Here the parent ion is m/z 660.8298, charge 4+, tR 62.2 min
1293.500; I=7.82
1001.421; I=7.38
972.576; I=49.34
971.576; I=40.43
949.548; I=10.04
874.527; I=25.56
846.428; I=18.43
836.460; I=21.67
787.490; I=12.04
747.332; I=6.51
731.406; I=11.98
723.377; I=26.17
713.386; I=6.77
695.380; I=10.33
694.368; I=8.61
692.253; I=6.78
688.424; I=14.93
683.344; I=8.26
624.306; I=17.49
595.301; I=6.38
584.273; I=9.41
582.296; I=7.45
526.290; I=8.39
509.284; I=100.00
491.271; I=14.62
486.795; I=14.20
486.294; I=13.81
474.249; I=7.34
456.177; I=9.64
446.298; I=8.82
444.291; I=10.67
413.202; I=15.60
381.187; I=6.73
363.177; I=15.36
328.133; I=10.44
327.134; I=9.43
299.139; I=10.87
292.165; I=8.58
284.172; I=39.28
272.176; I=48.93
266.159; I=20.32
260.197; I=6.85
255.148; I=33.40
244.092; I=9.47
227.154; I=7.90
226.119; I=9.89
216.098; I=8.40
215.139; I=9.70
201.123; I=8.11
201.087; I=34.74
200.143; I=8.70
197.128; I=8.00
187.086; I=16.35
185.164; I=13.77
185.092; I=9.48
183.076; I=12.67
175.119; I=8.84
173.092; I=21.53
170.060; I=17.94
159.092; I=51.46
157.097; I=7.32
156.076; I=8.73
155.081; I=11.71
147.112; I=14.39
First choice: WINEDSTYKYYEVILVDPQHK (strong)
Chemical formula: C123H178N28O37; Share of listed intensity explained: 41%; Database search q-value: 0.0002; Protein match: Ribosomal protein L15 (MMYC01_209654, A0A175VSV2); Location: 120-140; Neutral mass: 2639.290 Da
Peaks accounted for: 147.11 y1; 159.09 immonium W; 255.15 y4^2; 266.16 y2-18; 272.18 a2; 284.17 y2; 363.18 internal PQH; 456.18 internal YYE; 491.27 y4-18; 509.28 y4; 584.27 internal KYYE; 624.31 y5; 723.38 y6; 836.46 y7; 949.55 y8

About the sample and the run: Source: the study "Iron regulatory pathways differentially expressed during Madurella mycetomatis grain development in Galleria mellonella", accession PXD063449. Taxon: Madurella mycetomatis. Experimental condition: strain: MM55; material: mycelia; treatment: iron limitation; time: 7 days; medium: iron-deplete yeast nitrogen base with glucose and glutamine, pH 6.5; extract: SDS lysate, FASP tryptic digest. Peptides were generated by digestion with trypsin. Instrument: Q Exactive (fragmentation by HCD).